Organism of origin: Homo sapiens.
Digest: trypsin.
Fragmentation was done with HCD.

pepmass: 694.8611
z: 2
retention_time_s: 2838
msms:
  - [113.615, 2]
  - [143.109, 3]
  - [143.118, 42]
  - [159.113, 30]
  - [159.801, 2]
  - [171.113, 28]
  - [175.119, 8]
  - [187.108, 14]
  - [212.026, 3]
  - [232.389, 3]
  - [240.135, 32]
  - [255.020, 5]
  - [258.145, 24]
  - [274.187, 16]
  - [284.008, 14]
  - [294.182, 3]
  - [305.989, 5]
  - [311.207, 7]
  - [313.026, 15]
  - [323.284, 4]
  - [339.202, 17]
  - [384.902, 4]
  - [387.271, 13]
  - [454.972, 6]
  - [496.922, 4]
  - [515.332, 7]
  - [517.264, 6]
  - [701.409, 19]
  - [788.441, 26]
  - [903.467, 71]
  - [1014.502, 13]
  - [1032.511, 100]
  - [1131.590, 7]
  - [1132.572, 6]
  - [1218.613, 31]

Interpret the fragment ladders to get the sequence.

The precursor is at m/z 694.8611, its charge is 2+, and its neutral mass is 1387.708 Da.

For the y series, read from the C-terminus and start from water plus a proton (19.018):
y1 175.119: +156.101 = R
y2 274.187: +99.068 = V
y3 387.271: +113.084 = L/I
y4 515.332: +128.061 = Q
y5 701.409: +186.077 = W
y6 788.441: +87.032 = S
y7 903.467: +115.026 = maybe D
y8 1032.511: +129.044 = E
y10 1218.613: +186.102 = perhaps S + V (order unknown)
Subtract the last y ion from the whole peptide (MH+): 170.10 = perhaps A + V, or G + L/I (order unknown)

b ions: N-terminus first, starting mass one proton (1.007):
b2 171.113: +170.106 = perhaps A + V, or G + L/I (order unknown)
b3 258.145: +87.032 = S

The complement of y 1032.511 lies 99.07 from b 258.145: V

That gives [170.106]SVE[115.026]SWQLVR; these steps do not settle the rest. L stands for leucine or isoleucine, which have the same mass.

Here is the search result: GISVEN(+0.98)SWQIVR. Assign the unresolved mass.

170.106 = GI (calculated 170.106)
115.026 = N(+0.98) (calculated 115.027)
Its calculated mass is 1387.710 Da, and the precursor gives 1387.708.

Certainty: high
Annotated peaks: 143.118 a2+; 159.113 int SV-CO; 171.113 b2+; 175.119 y1+; 187.108 int SV; 240.135 b3-H2O+; 258.145 b3+; 274.187 y2+; 339.202 b4-H2O+; 387.271 y3+; 515.332 y4+; 701.409 y5+; 788.441 y6+; 903.467 y7+; 1014.502 y8-H2O+; 1032.511 y8+; 1218.613 y10+